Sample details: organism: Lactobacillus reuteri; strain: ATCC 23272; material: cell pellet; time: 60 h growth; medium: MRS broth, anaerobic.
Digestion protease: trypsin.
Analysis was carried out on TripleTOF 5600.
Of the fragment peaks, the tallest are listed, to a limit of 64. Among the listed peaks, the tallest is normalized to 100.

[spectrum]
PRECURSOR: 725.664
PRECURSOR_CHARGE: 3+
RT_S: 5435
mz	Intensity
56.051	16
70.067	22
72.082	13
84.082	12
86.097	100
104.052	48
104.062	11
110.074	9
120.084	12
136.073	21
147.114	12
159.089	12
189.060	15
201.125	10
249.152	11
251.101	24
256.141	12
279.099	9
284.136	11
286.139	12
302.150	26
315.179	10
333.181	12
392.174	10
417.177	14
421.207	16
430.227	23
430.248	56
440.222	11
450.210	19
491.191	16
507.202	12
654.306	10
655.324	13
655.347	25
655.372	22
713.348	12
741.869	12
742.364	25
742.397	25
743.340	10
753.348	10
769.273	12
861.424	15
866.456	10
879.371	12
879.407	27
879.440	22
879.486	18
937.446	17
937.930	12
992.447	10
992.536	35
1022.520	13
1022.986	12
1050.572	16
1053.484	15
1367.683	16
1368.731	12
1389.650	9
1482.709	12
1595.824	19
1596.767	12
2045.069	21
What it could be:
* MGLDYIDMMLIHSPQPWK, 70%
* MGLDYIDMMIIHSPQPWK, 30%
Precursor neutral mass: 2173.970 Da
Assigned peaks for the first candidate:
ion	m/z
immonium P	70.067
immonium K-NH3	84.082
immonium L/I	86.097
immonium M	104.052
immonium H	110.074
immonium Y	136.073
y1	147.114
immonium W	159.089
internal-DY-CO	251.101
internal-DY	279.099
b3-H2O	284.136
internal-GLD	286.139
b3	302.150
y2-H2O	315.179
y2	333.181
internal-LDY	392.174
b4	417.177
y3	430.248
y7++	440.222
internal-HSPQ	450.210
internal-IDMM	491.191
internal-DYID	507.202
y5	655.347
y12++	741.869
y6	742.397
y7-H2O	861.424
y7	879.440
y15++	937.446
y8	992.536
y17++	1022.520
y11	1367.683
y12	1482.709
y13	1595.824